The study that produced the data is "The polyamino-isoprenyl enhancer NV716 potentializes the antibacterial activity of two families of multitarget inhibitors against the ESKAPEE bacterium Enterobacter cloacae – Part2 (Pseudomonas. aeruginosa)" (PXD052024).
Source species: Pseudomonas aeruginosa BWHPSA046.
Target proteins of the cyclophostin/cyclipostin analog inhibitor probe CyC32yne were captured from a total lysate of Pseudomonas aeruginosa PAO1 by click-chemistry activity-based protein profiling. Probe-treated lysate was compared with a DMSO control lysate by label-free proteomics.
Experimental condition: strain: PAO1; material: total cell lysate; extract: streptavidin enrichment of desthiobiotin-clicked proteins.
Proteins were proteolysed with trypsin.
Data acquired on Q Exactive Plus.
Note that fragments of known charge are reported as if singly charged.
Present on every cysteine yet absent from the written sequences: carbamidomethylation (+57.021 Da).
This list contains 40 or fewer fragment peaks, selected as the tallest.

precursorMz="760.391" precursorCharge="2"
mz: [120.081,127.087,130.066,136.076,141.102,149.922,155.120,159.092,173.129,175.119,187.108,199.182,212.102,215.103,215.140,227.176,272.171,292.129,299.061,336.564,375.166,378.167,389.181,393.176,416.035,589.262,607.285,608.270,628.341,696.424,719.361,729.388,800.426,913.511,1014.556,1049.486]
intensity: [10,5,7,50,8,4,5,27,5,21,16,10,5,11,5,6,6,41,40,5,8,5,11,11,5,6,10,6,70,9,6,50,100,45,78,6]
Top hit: DVYQTLATPAGVER, 0.99
Modifications: none
Formula: C66H106N18O23
Calculated mass: 1518.7678 Da
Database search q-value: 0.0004
Neutral mass: 1518.767 Da
Matched peaks: immonium Y (136.076), y1+ (175.119), a2+ (187.108), b2+ (215.103), int(TL) (215.140), int(YQ) (292.129), int(YQT-H2O) (375.166), b3+ (378.167), int(YQT) (393.176), b5-H2O+ (589.262), y6+ (628.341), y7+ (729.388), y8+ (800.426), y9+ (913.511), y10+ (1014.556)